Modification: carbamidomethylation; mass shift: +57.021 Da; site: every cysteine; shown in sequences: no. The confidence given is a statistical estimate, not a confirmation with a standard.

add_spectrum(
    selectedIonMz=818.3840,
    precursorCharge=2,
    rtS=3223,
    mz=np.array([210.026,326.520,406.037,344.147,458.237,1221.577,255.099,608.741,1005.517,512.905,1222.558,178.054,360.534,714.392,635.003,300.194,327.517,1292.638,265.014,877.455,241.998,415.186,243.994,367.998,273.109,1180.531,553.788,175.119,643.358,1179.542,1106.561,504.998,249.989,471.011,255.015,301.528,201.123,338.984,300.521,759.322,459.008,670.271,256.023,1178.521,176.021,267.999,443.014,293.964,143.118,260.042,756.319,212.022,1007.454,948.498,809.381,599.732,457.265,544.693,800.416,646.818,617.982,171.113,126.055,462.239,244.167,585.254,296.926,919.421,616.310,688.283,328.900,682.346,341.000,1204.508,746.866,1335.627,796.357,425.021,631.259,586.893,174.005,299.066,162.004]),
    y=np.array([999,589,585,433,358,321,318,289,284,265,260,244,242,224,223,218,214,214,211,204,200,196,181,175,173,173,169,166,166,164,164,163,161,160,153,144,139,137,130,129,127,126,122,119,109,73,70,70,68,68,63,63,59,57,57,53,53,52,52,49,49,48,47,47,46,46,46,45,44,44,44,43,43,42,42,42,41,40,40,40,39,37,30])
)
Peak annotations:
175.119  y1
458.237  y4
643.358  y6
714.392  y7
877.455  y8
948.498  y9
1005.517  y10
1106.561  y11
553.788  y11 2+
1221.577  y12
1292.638  y13
646.818  y13 2+
682.346  y14 2+
746.866  y15 2+
273.109  b2
344.147  b3
415.186  b4
631.259  b6
688.283  b7
759.322  b8
1178.521  b12
255.099  b2-H2O
670.271  b7-H2O
809.381  p-H2O 2+
Call: [Acetyl]-TEAADTGAYAGKPADR
Confidence: 0.99
Also possible: none in contention
Monoisotopic mass: 1634.7536 Da; Precursor mass error: -0.1 ppm; Share of listed intensity explained: 33%; Bonds covered: 12 of 15; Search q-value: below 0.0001; Precursor neutral mass: 1634.753 Da

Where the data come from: The proteins were cleaved with trypsin. Spectra were acquired on Q Exactive.